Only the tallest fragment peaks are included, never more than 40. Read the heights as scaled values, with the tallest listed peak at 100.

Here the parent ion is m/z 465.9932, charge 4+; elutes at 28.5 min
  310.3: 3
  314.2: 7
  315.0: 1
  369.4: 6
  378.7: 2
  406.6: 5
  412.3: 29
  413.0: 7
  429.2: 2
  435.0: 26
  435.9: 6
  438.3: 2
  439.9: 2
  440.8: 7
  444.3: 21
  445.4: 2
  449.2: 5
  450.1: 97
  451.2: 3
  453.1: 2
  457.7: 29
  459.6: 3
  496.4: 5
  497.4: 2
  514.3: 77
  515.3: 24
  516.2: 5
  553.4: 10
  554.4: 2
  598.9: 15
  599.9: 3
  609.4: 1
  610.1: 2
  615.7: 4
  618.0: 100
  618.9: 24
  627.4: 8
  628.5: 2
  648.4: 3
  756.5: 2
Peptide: KEGEHPLSINELGFYK
Confidence: very high, 99%
Elemental formula: C85H129N21O26
Mass error: +1.0 ppm
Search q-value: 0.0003
Species: Eubacterium limosum
Order taken from the database: K1-E4, H5-S8, I9-N10, G13-F14, Y15-K16
Peaks accounted for: 618.0 b11^2; 450.1 b12^3; 514.3 y4; 412.3 b11^3; 515.3 y4 isotope; 444.3 b4; 553.4 b10^2; 627.4 y5; 310.3 y2; 628.5 y5 isotope; 439.9 b8^2; 756.5 y6; 445.4 b4 isotope

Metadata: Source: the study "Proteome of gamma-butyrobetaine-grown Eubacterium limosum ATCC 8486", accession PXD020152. Source species: Eubacterium limosum. Experimental condition: strain: ATCC 8486; genome: CP019962.1; material: cells; treatment: gamma-butyrobetaine as growth substrate; dose: 50 mM; medium: defined anaerobic low salt medium. Peptides were produced with trypsin as the protease. Instrument | Orbitrap Fusion. Fragment masses are of low resolution, good to about 0.5 m/z.